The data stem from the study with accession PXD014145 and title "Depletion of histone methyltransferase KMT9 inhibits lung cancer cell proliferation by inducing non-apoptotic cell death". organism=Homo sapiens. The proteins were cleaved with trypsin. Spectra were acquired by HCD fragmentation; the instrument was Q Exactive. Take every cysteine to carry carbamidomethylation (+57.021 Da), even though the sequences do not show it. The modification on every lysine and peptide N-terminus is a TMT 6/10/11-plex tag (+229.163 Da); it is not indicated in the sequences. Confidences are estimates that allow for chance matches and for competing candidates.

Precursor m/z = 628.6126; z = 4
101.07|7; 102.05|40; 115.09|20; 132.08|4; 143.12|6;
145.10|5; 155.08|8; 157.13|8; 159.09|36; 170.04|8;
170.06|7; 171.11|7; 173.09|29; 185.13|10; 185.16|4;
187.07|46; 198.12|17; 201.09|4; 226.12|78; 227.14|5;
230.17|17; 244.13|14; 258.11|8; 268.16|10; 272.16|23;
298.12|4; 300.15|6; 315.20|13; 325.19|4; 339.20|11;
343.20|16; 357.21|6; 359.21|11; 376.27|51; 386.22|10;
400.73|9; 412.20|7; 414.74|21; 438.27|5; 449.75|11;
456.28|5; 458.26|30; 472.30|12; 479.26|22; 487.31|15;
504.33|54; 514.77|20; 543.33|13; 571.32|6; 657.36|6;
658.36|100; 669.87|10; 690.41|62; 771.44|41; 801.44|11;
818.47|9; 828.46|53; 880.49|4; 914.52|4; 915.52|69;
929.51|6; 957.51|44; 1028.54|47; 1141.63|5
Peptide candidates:
- EIADLGEALATAVIPQWQK (prob. 99%)
Formula: C109[13C]8H189N25[15N]2O33
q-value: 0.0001
Protein: Alanine--tRNA ligase, cytoplasmic (AARS1, P49588)
Residues: 794-812
Order not fixed by the main ion series: A10-I14
Ions assigned: b4 (658.36), int(PQ) (226.12), y5 (915.52), y3 (690.41), y2 (504.33), b6 (828.46), y1 (376.27), b8 (1028.54), int(AD) (187.07), b7 (957.51), b5 (771.44), immonium E (102.05), immonium W (159.09), y5²⁺ (458.26), int(AT) (173.09), int(TAV) (272.16), int(PQ-CO) (198.12), intact tag (230.17), int(ATAV) (343.20), y2-NH3 (487.31), int(ATA) (244.13), b3 (543.33), b2 (472.30), y5-NH3²⁺ (449.75), int(IPQ) (339.20), b1 (359.21), y4-NH3 (801.44), int(IA) (185.13), y4 (818.47), int(IA-CO) (157.13), int(AT-H2O) (155.08), int(GEA) (258.11), immonium Q (101.07), int(LG) (171.11), int(PQW) (412.20), int(ALAT) (357.21), int(LG-CO) (143.12), a7 (929.51), int(IAD) (300.15), b9 (1141.63), int(AT-CO) (145.10), int(VIPQ) (438.27), int(EA) (201.09)